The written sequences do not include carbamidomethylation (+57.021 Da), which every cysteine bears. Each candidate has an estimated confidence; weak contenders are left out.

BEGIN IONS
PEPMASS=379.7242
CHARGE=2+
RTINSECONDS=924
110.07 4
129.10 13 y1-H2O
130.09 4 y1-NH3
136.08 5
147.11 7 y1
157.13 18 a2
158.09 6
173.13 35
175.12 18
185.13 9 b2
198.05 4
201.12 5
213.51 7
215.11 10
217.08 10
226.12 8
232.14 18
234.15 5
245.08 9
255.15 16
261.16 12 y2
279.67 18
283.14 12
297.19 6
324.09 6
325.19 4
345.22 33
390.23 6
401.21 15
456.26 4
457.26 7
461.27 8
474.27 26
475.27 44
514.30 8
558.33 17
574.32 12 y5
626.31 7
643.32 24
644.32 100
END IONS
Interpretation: LAALENK
Confidence: strong
Also possible: none close
Precursor mass error: +0.6 ppm
Neutral mass: 757.434 Da

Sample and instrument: The sample was sourced from Xenopus laevis. Recorded for this sample: material: calvaria bone (frontoparietal); time: stage NF60 (metamorphic tadpole). For digestion, trypsin was used. Run on Q Exactive HF-X, fragmented with HCD.